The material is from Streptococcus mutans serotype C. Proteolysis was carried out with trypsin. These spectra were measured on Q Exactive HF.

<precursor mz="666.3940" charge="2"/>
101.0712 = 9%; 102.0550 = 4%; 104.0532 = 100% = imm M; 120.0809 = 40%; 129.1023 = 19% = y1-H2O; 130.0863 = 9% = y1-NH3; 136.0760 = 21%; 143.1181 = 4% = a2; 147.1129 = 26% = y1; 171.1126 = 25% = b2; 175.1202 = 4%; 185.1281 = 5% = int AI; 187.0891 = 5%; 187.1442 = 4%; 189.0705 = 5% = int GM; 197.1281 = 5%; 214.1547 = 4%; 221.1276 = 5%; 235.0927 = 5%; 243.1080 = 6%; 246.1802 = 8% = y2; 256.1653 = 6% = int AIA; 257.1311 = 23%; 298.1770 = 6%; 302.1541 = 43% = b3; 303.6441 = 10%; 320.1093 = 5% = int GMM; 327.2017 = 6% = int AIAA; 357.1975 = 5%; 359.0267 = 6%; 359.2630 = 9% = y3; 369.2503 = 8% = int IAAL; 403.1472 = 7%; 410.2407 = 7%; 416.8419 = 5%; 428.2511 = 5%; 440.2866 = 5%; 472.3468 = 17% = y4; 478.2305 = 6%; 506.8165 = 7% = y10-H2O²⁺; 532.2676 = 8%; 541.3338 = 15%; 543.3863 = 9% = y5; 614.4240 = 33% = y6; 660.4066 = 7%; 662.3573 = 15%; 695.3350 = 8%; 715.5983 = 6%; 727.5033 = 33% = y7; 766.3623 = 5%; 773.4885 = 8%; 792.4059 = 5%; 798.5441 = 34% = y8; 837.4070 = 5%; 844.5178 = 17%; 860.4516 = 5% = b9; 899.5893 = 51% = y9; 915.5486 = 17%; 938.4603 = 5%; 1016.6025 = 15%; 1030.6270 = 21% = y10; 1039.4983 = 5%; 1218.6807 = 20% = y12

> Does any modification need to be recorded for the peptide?
No, none to report.

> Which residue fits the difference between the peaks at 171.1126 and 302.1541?
Observed 131.0415, residue mass 131.0405, matched to methionine (M).

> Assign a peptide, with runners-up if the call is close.
IGMMTAIAALLVK, almost certain

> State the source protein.
3-phosphoshikimate 1-carboxyvinyltransferase (aroA, Q8DUV8), residues 386 to 398.